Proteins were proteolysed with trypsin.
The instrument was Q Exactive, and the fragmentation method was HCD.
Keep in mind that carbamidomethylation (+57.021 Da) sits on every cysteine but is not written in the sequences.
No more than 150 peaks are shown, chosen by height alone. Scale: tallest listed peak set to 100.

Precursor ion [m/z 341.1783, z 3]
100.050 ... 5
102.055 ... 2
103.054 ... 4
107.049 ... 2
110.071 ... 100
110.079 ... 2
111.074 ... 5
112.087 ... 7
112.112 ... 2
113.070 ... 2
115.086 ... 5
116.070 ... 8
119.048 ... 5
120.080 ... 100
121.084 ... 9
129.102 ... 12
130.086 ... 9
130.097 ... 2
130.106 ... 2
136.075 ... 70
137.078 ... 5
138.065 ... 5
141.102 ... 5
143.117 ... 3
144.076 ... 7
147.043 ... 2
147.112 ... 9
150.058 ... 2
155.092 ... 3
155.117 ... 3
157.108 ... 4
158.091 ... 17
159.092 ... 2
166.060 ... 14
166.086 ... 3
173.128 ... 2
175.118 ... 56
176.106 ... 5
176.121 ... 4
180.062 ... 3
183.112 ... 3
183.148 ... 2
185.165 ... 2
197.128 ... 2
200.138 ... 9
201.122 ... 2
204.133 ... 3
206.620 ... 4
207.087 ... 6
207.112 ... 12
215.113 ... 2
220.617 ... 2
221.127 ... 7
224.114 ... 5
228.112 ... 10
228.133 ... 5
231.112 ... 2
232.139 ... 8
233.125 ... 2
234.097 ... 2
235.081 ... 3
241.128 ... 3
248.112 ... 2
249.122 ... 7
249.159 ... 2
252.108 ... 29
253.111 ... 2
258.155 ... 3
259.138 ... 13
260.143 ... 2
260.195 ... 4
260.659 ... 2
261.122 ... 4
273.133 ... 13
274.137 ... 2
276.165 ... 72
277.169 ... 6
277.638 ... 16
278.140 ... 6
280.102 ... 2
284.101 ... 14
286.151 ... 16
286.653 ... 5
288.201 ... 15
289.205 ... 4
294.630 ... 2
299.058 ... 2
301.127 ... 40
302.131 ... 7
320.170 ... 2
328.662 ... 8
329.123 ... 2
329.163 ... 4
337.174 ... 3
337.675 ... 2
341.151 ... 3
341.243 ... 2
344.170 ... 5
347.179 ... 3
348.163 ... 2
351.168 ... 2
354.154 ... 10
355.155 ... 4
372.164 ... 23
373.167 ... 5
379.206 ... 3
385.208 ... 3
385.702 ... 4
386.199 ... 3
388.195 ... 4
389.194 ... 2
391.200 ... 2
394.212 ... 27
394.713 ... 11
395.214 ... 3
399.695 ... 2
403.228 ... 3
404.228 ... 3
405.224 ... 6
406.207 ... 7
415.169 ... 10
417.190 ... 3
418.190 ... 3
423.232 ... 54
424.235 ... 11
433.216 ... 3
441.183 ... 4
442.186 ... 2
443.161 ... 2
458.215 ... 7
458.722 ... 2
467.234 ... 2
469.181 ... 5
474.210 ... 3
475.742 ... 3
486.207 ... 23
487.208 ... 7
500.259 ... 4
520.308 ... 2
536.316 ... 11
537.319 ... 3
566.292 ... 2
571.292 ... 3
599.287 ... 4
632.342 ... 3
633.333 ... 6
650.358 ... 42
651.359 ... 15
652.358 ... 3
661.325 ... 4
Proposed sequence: AYHNIFTR
Est. probability: 0.99
Also possible: n/a
Mods: none
Chemical formula: C47H68N14O12
Precursor error: -1.0 ppm
Cleavages seen: 7 of 7
Measured neutral mass: 1020.513 Da
Ions assigned: Imm-H = 110.071; Imm-H isotope = 111.074; Imm-R-NH3 = 112.087; Imm-F = 120.080; Imm-F isotope = 121.084; Imm-Y = 136.075; Imm-Y isotope = 137.078; y1-H2O = 157.108; y1-NH3 = 158.091; y1 = 175.118; y1 isotope = 176.121; NI-CO internal = 200.138; a2 = 207.112; FT-CO internal = 221.127; HN-CO internal = 224.114; NI internal = 228.133; FT-H2O internal = 231.112; FT internal = 249.122; HN internal = 252.108; HN internal isotope = 253.111; y2-H2O = 258.155; y2-NH3 = 259.138; y2-NH3 isotope = 260.143; YH-CO internal = 273.133; YH-CO internal isotope = 274.137; y2 = 276.165; y2 isotope = 277.169; YH internal = 301.127; YH internal isotope = 302.131; a3 = 344.170; b3-H2O = 354.154; b3-H2O isotope = 355.155; b3 = 372.164; b3 isotope = 373.167; y6-H2O 2+ = 385.208; y6-NH3 2+ = 385.702; y6 2+ = 394.212; y6 2+ isotope = 394.713; y6 2+ 2nd isotope = 395.214; y3-H2O = 405.224; y3-NH3 = 406.207; YHN internal = 415.169; y3 = 423.232; y3 isotope = 424.235; a4 = 458.215; y7-NH3 2+ = 467.234; b4-NH3 = 469.181; y7 2+ = 475.742; b4 = 486.207; b4 isotope = 487.208; y4 = 536.316; y4 isotope = 537.319; a5 = 571.292; b5 = 599.287; y5-H2O = 632.342; y5-NH3 = 633.333; y5 = 650.358; y5 isotope = 651.359; y5 2nd isotope = 652.358